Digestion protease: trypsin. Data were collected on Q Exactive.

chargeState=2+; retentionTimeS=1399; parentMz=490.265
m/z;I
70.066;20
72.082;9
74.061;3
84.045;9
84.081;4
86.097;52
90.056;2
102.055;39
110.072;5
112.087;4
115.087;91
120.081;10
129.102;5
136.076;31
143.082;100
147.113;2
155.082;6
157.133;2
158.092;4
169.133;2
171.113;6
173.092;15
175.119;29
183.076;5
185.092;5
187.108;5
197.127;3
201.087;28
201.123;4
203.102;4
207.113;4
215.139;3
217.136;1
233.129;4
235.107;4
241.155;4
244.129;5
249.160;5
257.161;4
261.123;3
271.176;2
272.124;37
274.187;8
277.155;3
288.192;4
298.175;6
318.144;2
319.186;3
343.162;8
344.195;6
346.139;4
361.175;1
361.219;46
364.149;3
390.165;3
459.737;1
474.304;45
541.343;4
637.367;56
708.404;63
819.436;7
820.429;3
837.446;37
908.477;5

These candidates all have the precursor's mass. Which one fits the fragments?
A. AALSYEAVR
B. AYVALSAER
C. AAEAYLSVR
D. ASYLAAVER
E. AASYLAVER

Answer: C
b and y ion matches: 5 for A, 3 for B, 12 for C, 2 for D and 4 for E.

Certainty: 99%
Marked peaks: imm(V) 72.082, imm(E-H2O) 84.045, imm(L/I) 86.097, imm(E) 102.055, imm(R-NH3) 112.087, a2 115.087, imm(Y) 136.076, b2 143.082, y1-NH3 158.092, AE-CO internal 173.092, y1 175.119, AE-H2O internal 183.076, SV internal 187.108, AE internal 201.087, LS internal 201.123, AY-CO internal 207.113, AY internal 235.107, a3 244.129, YL-CO internal 249.160, y2-NH3 257.161, b3 272.124, y2 274.187, YL internal 277.155, y5++ 319.186, b4 343.162, y3-NH3 344.195, EAY-H2O internal 346.139, y3 361.219, EAY internal 364.149, y4 474.304, y5 637.367, y6 708.404, y7-H2O 819.436, y7 837.446, y8 908.477